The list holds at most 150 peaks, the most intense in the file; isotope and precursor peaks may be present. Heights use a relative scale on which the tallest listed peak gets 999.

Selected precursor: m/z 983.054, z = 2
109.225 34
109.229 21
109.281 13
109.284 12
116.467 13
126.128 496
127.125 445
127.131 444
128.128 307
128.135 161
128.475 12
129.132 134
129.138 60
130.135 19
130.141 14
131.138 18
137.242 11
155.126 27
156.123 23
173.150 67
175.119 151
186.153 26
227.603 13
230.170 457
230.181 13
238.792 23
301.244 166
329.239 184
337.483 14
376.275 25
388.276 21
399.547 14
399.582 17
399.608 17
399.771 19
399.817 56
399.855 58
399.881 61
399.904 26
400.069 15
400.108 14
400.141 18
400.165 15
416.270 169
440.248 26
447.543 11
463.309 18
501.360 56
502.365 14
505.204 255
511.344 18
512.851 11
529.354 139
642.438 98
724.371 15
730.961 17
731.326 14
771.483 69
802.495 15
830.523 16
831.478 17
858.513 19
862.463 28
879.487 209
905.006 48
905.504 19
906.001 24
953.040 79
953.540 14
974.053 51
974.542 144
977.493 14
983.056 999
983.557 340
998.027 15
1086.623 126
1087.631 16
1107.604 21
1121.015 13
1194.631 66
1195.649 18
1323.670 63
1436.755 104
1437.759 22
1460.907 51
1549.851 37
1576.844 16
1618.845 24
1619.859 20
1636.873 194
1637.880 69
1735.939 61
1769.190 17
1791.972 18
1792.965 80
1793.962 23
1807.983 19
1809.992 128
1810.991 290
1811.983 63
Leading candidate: [TMT6plex]-VSILESLDK[TMT6plex]W[Dioxidation]ER
How sure: strong
Modified residues: a TMT 6/10/11-plex tag on the N-terminus, a TMT 6/10/11-plex tag on K9 and dioxidation on W10; Cleavages seen: 9 of 11; Precursor neutral mass: 1964.093 Da
Ions assigned:
m/z 175.119: y(1)+
m/z 879.487: y(4)+
m/z 1107.604: y(6)+
m/z 1194.631: y(7)+
m/z 1323.670: y(8)+
m/z 1436.755: y(9)+
m/z 1549.851: y(10)+
m/z 1636.873: y(11)+
m/z 329.239: b(1)+
m/z 416.270: b(2)+
m/z 529.354: b(3)+
m/z 642.438: b(4)+
m/z 771.483: b(5)+
m/z 858.513: b(6)+
m/z 1086.623: b(8)+
m/z 831.478: b(10)++
m/z 505.204: y(3)-NH3+
m/z 862.463: y(4)-NH3+
m/z 977.493: y(5)-NH3+
m/z 511.344: b(3)-H2O+
m/z 301.244: a(1)+
m/z 388.276: a(2)+
m/z 501.360: a(3)+
m/z 830.523: a(6)+
m/z 974.053: precursor-H2O++
m/z 974.542: precursor-NH3++
m/z 983.056: precursor++
m/z 230.170: intact tag
m/z 126.128: reporter
m/z 127.125: reporter
m/z 127.131: reporter
m/z 128.128: reporter
m/z 128.135: reporter
m/z 129.132: reporter
m/z 129.138: reporter
m/z 130.135: reporter
m/z 130.141: reporter
m/z 131.138: reporter
m/z 502.365: a(3)+ 13C
m/z 983.557: precursor++ 13C
m/z 1087.631: b(8)+ 13C
m/z 1437.759: y(9)+ 13C
m/z 1637.880: y(11)+ 13C

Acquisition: The sample was taken from Rattus norvegicus. The peptides result from digestion with trypsin. Acquisition details: instrument Q Exactive, fragmentation HCD.